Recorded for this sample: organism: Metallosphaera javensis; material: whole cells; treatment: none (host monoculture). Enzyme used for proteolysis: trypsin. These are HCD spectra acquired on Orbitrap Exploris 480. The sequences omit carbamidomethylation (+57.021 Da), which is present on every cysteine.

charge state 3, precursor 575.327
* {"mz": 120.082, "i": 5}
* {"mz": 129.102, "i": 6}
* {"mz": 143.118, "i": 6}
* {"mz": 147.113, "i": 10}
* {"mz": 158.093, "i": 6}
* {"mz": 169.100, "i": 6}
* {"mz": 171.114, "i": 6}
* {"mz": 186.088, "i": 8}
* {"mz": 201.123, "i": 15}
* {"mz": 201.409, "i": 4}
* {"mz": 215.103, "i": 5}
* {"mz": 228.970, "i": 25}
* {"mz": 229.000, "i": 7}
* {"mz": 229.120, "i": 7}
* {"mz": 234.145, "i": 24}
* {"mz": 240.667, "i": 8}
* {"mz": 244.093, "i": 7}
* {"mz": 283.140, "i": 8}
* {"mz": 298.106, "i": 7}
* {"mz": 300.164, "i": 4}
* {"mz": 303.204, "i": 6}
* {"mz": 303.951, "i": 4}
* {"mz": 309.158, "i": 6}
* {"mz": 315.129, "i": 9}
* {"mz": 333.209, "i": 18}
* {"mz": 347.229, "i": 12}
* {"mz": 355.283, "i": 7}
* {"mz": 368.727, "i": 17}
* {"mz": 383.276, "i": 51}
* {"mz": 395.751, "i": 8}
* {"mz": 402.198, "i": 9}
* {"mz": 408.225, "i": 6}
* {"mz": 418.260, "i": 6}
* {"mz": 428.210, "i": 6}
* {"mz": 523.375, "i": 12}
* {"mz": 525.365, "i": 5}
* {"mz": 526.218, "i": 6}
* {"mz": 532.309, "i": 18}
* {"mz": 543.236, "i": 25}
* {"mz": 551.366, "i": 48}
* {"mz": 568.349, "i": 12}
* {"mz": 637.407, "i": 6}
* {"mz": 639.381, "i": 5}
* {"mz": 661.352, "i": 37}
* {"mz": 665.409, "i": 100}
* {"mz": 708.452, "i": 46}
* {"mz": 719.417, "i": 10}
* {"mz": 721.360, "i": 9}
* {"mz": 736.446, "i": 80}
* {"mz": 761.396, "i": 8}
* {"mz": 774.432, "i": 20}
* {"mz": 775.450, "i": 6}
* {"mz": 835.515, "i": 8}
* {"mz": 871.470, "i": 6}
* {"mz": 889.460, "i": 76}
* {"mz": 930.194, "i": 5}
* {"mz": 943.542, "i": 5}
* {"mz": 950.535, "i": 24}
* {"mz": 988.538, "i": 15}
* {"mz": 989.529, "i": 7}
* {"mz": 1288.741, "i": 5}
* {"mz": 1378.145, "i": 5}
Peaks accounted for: 147.11 -> y1 +K, 234.15 -> y2 +S, 347.23 -> y3 +L, 532.31 -> y5 +NA, 661.35 -> y6 +E, 774.43 -> y7 +L, 889.46 -> y8 +D, 988.54 -> y9 +V, 383.28 -> b3 +RLL, 240.67 -> b4^2 +P, 551.37 -> b5 +A, 665.41 -> b6 +N, 333.21 -> b6^2, 736.45 -> b7 +A, 368.73 -> b7^2, 835.52 -> b8 +V, 950.54 -> b9 +D, 129.10 -> y1-H2O, 201.12 -> y4-NH3^2, 719.42 -> b7-NH3, 355.28 -> a3, 523.38 -> a5, 708.45 -> a7, 143.12 -> internal-AV-CO, 158.09 -> internal-AN-CO, 171.11 -> internal-AV, 186.09 -> internal-AN, 215.10 -> internal-VD, 229.12 -> internal-DL, 244.09 -> internal-EN, 283.14 -> internal-PAN, 315.13 -> internal-ENA
Sequences that fit:
1. RLLPANAVDLENALSK, probability 99%
Backbone bonds with an ion: 12 of 15
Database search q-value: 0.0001
Measured neutral mass: 1722.959 Da